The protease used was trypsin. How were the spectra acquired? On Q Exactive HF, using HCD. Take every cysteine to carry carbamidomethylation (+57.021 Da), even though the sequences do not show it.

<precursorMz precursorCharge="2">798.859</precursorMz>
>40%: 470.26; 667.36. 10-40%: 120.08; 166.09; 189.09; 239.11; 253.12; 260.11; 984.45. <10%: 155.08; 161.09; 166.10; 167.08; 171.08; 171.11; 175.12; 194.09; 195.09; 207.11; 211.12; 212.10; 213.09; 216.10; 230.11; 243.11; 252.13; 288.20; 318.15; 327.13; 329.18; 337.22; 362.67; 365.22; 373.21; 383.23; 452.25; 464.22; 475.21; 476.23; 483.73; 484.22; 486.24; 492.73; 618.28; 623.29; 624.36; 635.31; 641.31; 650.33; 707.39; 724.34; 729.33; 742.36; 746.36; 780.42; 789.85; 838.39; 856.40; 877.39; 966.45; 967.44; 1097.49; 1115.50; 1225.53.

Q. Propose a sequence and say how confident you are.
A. HTPGTFTNQMQTSF
Chance of being right: 99%
Lower-ranked matches: none

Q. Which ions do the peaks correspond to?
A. 166.09 y1, 253.12 y2, 239.11 b2, 641.31 b6, 742.36 b7, 856.40 b8, 984.45 b9, 492.73 b9^2, 1115.50 b10, 464.22 y4-H2O, 476.23 b5-H2O, 623.29 b6-H2O, 724.34 b7-H2O, 362.67 b7-H2O^2, 838.39 b8-H2O, 966.45 b9-H2O, 967.44 b9-NH3, 483.73 b9-H2O^2, 484.22 b9-NH3^2, 1097.49 b10-H2O, 1225.53 b11-H2O, 211.12 a2, 789.85 prec-H2O^2, 120.08 F immonium

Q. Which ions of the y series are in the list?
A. y1 and y2.

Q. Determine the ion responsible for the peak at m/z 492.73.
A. m/z 492.73 = b9^2; the first 9 residues (HTPGTFTNQ), charge 2+.